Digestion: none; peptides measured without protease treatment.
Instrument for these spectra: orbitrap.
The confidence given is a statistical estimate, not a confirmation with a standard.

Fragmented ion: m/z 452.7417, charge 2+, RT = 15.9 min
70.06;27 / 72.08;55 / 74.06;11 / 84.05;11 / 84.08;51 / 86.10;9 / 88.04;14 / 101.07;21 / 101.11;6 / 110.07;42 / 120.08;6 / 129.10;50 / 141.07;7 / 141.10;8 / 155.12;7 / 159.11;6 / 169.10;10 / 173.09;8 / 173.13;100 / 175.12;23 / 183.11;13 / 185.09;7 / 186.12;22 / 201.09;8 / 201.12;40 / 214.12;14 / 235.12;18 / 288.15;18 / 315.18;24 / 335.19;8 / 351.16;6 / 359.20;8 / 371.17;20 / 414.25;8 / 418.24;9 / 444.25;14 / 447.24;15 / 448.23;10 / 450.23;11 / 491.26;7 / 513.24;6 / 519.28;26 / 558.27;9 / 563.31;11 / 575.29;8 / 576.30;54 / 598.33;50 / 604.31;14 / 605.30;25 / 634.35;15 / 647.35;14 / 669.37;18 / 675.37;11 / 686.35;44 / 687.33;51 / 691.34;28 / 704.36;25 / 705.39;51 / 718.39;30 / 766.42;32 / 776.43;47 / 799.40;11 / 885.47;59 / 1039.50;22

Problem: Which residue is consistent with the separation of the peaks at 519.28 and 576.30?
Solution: The gap equals 57.02 and corresponds to glycine (G), which has a residue mass of 57.02.

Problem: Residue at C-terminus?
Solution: Lysine, K.

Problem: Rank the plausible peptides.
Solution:
1) TVQGPSSTK, probability 98%

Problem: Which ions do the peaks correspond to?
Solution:
70.06 → imm(P)
72.08 → imm(V)
74.06 → a1
84.05 → imm(Q-NH3)
84.08 → imm(K-NH3)
101.07 → imm(Q)
101.11 → imm(K)
129.10 → y1-H2O
173.13 → a2
183.11 → b2-H2O
201.12 → b2
335.19 → y3
519.28 → y5
576.30 → y6
686.35 → y7-H2O
687.33 → y7-NH3
704.36 → y7
Another precursor seems to contribute: KAAAISTSR, 2+, precursor 452.76. Ions: y1 175.12, y4 450.23, y5 563.31, y6 634.35, y7 705.39, y8 776.43